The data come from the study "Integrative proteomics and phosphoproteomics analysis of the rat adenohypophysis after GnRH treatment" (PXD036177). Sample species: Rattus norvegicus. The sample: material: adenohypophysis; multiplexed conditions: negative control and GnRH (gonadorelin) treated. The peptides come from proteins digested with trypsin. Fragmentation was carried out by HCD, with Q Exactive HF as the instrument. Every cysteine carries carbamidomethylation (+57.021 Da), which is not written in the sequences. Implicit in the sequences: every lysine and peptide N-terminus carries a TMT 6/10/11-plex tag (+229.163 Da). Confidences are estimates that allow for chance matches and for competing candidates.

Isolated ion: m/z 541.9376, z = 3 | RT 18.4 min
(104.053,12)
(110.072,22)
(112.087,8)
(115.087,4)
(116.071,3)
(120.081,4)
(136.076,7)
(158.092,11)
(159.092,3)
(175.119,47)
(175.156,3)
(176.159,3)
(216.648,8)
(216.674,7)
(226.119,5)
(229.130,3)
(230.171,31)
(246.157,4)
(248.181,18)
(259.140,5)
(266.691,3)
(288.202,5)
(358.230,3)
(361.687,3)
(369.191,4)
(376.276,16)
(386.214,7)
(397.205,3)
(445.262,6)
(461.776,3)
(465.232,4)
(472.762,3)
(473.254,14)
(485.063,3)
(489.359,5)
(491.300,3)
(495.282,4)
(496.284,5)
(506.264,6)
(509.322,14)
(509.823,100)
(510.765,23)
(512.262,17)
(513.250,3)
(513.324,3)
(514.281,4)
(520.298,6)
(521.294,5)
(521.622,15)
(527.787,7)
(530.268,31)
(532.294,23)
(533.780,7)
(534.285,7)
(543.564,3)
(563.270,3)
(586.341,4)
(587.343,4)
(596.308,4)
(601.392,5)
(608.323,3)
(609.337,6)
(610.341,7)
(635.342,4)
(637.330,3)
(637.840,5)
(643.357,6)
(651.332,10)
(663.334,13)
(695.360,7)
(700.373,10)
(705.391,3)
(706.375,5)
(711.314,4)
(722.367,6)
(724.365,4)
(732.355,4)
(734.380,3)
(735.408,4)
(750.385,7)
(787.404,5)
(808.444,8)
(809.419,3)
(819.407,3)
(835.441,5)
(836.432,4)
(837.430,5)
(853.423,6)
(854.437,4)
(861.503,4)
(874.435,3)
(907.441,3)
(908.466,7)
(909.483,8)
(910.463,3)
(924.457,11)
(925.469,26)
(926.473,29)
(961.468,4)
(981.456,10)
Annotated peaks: {"175.119": "y1 +R", "386.214": "y3 +PN", "473.254": "y4 +S", "530.268": "y5 +G", "643.357": "y6 +L", "700.373": "y7 +G", "787.404": "y8 +S", "874.435": "y9 +S", "961.468": "y10 +S", "445.262": "b2 +TN", "532.294": "b3 +S", "663.334": "b4 +M", "981.456": "b8", "158.092": "y1-NH3", "369.191": "y3-NH3", "512.262": "y5-H2O", "513.250": "y5-NH3", "514.281": "b3-H2O", "732.355": "b5-H2O", "635.342": "a4", "104.053": "Imm-M", "112.087": "Imm-R-NH3", "230.171": "cleaved tag"}
Best candidate: TNSMSSSGLGSPNR
Assignment confidence: confident
Alternative assignments: n/a
Molecular formula: C61[13C]4H111N20[15N]O25S
Mass error: +1.5 ppm
Matched intensity: 32%
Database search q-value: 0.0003
Neutral mass: 1622.791 Da
Probably mixed in: SQYSLTR [z=2] - b3 608.323, b4 695.360, b5 808.444, b6 909.483